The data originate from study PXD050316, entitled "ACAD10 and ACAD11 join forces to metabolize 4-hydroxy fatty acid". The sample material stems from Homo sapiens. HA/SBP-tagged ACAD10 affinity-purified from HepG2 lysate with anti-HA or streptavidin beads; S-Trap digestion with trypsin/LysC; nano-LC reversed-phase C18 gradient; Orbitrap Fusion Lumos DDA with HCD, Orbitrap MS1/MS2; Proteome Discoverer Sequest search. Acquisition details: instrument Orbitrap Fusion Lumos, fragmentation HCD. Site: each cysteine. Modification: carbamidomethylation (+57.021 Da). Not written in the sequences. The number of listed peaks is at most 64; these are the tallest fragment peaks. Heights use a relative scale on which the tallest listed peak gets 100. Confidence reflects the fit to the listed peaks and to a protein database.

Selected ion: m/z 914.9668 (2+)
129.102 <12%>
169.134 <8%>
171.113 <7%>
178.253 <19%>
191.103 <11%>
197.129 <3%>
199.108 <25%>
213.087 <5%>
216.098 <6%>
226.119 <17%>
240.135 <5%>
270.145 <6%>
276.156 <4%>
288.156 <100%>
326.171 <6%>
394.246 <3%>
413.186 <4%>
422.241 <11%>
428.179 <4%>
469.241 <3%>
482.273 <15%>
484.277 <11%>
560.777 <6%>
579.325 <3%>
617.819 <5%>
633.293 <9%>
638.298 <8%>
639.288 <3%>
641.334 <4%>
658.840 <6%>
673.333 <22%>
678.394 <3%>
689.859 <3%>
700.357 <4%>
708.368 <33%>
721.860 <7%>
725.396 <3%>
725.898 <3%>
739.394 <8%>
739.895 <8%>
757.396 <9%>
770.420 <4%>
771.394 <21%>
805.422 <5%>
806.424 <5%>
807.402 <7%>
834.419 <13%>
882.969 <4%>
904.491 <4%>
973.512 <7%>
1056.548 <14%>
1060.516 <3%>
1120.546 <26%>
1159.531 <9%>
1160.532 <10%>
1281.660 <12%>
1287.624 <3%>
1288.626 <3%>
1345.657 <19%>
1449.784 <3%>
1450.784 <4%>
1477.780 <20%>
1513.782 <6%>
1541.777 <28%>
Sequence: (pyro)-QKGGKPEPPAM(ox)PQPVPTA
Reliability: 99%
Formula: C81H129N21O25S
Precursor mass error: +0.1 ppm
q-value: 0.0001
Protein match: Small ribosomal subunit protein uS3 (RPS3, P23396)
Location: 226-243
Taxon: Homo sapiens
Measured neutral mass: 1827.919 Da
Residues whose order the peaks leave open: Q1-K2, G3-K5, P9-A10, P12-Q13, T17-A18
Identified fragments: 169.134: int. PV-28; 171.113: int. PT-28; 191.103: y2; 197.129: int. PV; 199.108: int. PT; 226.119: int. PQ; 240.135: b2; 270.145: y3-18; 288.156: y3; 413.186: int. PPAM(ox); 422.241: int. PQPV; 482.273: b5; 484.277: y5; 560.777: b11^2; 579.325: b6; 638.298: int. PPAM(ox)PQ; 673.333: b13^2; 708.368: b7; 721.860: b14^2; 771.394: b15^2; 805.422: b8; 806.424: b8 iso1; 882.969: precursor-64^2; 973.512: b10; 1056.548: b11-64; 1120.546: b11; 1281.660: b13-64; 1345.657: b13; 1477.780: b15-64; 1513.782: a15; 1541.777: b15